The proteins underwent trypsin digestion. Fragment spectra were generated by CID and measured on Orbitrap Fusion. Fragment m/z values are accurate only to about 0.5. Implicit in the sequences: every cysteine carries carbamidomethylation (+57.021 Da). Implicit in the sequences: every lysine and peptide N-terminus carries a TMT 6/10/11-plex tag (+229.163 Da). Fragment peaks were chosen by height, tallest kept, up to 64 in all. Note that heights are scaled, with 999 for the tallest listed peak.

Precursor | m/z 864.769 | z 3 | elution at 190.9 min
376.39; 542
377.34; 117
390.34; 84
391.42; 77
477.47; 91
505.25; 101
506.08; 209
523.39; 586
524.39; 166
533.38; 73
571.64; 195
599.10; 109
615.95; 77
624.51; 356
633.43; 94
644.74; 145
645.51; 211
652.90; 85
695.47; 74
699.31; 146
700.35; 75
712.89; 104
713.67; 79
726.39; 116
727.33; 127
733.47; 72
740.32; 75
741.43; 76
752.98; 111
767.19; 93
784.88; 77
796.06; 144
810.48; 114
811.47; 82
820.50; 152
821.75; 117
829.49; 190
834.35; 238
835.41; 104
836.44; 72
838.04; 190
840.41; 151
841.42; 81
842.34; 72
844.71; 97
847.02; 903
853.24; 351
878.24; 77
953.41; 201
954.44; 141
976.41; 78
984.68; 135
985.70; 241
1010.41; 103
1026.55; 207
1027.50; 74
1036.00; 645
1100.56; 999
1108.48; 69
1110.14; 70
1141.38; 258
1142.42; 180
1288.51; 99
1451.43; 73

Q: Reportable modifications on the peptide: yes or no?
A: No, none to report.

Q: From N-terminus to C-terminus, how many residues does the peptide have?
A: Number of residues: 19.

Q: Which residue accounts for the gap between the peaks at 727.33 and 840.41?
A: Observed 113.08, residue mass 113.08, matched to leucine or isoleucine (L/I).

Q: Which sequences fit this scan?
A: GPDDLLLGMFYDTDDATFK
ID confidence: 99%

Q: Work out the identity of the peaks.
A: y(2) (523.39) | y(1) (376.39) | y(3) (624.51) | y(8) or b(9) (1141.38) | b(13)^2+ (834.35) | y(7) (1026.55) | b(7) (953.41) | b(9)^2+ or y(8)^2+ (571.64) | y(2) isotope (524.39) | y(12)^2+ (820.50) | b(6) (840.41) | b(10)^2+ (644.74) | b(7) isotope (954.44) | b(5) (727.33) | y(1) isotope (377.34) | y(10)^2+ or b(11)^2+ (726.39) | y(5) (810.48) | b(8) (1010.41) | y(2)-H2O (505.25) | b(10) (1288.51) | b(7)^2+ (477.47) | y(9)^2+ (652.90) | b(6) isotope (841.42) | y(4) (695.47) | y(7) isotope (1027.50)

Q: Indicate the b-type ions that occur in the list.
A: b5, b6, b7, b8, b10 and b13.

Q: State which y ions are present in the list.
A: y1, y2, y3, y4, y5, y7, y9 and y12.

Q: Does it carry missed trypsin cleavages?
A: Missed sites: 0.

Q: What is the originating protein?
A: CD302 antigen (Cd302, Q9DCG2), residues 83 to 101.